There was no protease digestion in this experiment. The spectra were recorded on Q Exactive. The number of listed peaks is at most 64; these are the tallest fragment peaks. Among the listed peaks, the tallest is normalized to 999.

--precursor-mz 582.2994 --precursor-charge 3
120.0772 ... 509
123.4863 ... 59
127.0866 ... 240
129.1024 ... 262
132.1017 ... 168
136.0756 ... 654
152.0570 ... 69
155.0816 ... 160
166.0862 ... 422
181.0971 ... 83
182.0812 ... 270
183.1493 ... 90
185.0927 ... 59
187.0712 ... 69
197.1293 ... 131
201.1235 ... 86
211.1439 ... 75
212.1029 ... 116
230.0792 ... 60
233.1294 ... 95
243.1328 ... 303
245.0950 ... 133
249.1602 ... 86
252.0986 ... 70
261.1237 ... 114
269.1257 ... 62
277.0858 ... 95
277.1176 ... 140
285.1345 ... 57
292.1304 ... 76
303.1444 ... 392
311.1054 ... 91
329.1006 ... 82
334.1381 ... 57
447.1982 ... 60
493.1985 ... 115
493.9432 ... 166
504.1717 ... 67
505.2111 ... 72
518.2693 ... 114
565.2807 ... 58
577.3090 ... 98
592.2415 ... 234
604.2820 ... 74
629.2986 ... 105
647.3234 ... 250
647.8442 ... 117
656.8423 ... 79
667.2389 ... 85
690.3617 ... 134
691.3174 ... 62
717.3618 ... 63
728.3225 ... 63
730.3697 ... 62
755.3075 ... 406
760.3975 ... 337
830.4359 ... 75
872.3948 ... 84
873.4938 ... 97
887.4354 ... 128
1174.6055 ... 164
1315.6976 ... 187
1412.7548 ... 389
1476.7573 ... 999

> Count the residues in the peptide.
15 residues in total.

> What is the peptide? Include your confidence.
GPNPPYM[Oxidation]VLLESKHF - 99%

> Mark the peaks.
1476.7573 [y_12]; 136.0756 [imm Y]; 166.0862 [y_1]; 755.3075 [b_7-H2O]; 303.1444 [y_2]; 1412.7548 [y_12-CH4SO]; 760.3975 [y_6]; 243.1328 [int LE]; 647.3234 [y_5]; 127.0866 [a_2]; 1315.6976 [y_11-CH4SO]; 155.0816 [b_2]; 690.3617 [y_11++]; 212.1029 [int PN]; 261.1237 [int PY]; 518.2693 [y_4]; 629.2986 [y_5-H2O]; 873.4938 [y_7]; 233.1294 [int PY-CO]; 311.1054 [int YM[Oxidation]]; 872.3948 [b_8]; 604.2820 [int PPYM[Oxidation]V]; 505.2111 [int PPYM[Oxidation]]; 252.0986 [b_3-NH3]; 717.3618 [int PPYM[Oxidation]VL]; 269.1257 [b_3]; 730.3697 [y_12-NH3++]; 285.1345 [y_2-H2O]

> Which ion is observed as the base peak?
The ion at m/z 1476.7573 is y_12, corresponding to the last 12 residues (PPYMVLLESKHF), charge 1+.

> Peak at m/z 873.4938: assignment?
The peak at m/z 873.4938 comes from y_7, that is, the last 7 residues (LLESKHF), charge 1+.